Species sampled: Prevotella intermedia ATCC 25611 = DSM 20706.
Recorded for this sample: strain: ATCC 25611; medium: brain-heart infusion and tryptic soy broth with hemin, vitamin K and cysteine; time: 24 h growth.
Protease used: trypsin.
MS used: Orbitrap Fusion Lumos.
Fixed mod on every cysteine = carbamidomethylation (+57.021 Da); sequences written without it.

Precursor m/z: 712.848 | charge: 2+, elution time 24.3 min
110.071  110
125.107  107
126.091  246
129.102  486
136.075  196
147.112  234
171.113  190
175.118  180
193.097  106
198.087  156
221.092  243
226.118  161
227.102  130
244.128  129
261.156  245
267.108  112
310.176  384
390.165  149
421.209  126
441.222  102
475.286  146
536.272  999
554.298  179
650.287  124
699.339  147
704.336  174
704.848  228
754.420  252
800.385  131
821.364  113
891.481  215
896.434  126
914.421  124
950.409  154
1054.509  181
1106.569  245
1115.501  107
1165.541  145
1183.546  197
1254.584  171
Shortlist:
1. [Acetyl]-KAEGTYEETLNK, 0.90
PTMs: acetylation on the N-terminus; Elemental formula: C61H97N15O24; Calculated mass: 1423.6831 Da; Order not fixed by the main ion series: G4-T5, Y6-E7, T9-L10
Labelled peaks:
ion	m/z
y1-18	129.102
imm Y	136.075
y1	147.112
b1	171.113
y2-17	244.128
y2	261.156
y4	475.286
precursor-17^2+	704.336
b7	821.364
y7	896.434
b8	950.409
y9	1054.509
y10-18	1165.541
y10	1183.546
y11	1254.584